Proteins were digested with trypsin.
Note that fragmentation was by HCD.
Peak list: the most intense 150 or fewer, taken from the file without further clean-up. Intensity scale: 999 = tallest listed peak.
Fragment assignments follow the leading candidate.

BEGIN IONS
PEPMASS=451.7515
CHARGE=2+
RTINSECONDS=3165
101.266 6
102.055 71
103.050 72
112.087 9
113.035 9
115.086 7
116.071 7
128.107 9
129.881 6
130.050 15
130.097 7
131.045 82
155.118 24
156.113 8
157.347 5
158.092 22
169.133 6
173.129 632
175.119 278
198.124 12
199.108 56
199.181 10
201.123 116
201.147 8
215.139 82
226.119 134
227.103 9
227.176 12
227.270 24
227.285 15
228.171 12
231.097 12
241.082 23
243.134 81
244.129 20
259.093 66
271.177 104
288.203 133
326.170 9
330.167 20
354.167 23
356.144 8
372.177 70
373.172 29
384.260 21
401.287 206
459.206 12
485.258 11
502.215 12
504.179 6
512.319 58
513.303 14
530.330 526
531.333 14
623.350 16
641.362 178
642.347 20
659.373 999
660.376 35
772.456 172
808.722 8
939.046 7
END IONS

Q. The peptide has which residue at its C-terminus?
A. R (arginine).

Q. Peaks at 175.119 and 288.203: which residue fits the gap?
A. Difference 113.084, in line with leucine or isoleucine (L/I) (residue mass 113.084).

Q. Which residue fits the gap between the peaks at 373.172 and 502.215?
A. It works out to 129.043, which fits glutamate (E) (residue mass 129.043).

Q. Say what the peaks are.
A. 175.119 = y1; 288.203 = y2; 401.287 = y3; 530.330 = y4; 659.373 = y5; 772.456 = y6; 131.045 = b1; 244.129 = b2; 373.172 = b3; 502.215 = b4; 158.092 = y1-NH3; 271.177 = y2-NH3; 384.260 = y3-NH3; 512.319 = y4-H2O; 513.303 = y4-NH3; 641.362 = y5-H2O; 642.347 = y5-NH3; 226.119 = b2-H2O; 103.050 = a1; 199.181 = int II-CO; 215.139 = int LE-CO; 227.176 = int II; 231.097 = int EE-CO; 241.082 = int EE-H2O; 243.134 = int LE; 259.093 = int EE; 354.167 = int LEE-H2O; 372.177 = int LEE; 485.258 = int LEEI; 102.055 = imm. E; 112.087 = imm. R-NH3; 531.333 = y4 M+1; 660.376 = y5 M+1

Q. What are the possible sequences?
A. (+43.01)-SLEEIIR 90%